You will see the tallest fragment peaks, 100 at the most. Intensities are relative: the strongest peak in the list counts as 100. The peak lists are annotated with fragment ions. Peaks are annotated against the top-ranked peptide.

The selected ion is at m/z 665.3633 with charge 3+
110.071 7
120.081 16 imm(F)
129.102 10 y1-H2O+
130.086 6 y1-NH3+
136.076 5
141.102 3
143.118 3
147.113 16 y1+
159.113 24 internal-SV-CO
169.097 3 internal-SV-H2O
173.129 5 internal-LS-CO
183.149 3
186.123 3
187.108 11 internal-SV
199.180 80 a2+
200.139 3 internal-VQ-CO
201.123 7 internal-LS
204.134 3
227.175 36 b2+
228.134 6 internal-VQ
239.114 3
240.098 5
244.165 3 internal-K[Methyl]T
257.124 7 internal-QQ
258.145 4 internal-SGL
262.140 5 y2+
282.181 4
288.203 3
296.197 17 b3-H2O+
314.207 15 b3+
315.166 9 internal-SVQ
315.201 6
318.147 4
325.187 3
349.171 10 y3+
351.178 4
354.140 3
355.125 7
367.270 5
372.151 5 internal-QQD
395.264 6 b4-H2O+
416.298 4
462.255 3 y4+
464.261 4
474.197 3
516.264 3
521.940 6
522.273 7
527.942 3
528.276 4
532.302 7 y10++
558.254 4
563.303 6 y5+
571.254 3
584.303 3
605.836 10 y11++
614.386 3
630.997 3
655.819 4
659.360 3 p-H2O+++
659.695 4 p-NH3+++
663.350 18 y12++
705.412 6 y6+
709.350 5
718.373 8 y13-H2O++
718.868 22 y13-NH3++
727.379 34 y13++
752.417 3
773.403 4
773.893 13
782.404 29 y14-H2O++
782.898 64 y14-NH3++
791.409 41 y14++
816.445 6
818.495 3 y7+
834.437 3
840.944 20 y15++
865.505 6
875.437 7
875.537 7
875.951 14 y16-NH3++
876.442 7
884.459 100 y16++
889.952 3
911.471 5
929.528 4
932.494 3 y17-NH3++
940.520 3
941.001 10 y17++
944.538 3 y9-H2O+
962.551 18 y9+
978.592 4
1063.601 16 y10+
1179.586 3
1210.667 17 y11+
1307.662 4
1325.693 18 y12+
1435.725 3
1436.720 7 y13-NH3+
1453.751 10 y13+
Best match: LLSVQQDFTSGLK[Methyl]TLSDK - 0.90
PTMs: methylation on K13 | Elemental formula: C88H148N22O30 | Theoretical neutral mass: 1993.0732 Da | Protein: Dysbindin (Dtnbp1, Q91WZ8) | Residues: 9-26 | Protein's organism: Mus musculus | Precursor neutral mass: 1993.068 Da | Residues the ladder does not order: S10-G11

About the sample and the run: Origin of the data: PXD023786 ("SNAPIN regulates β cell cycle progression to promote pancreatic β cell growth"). The specimen is from Mus musculus. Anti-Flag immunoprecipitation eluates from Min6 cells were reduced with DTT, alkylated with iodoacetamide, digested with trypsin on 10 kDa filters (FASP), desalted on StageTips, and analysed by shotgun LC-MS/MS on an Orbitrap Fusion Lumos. Sample details: strain: Min6; material: pancreatic beta cell line cells; treatment: anti-Flag pull-down; extract: Flag immunoprecipitation eluate. Digestion: trypsin. Spectra were recorded on Orbitrap Fusion Lumos using HCD fragmentation.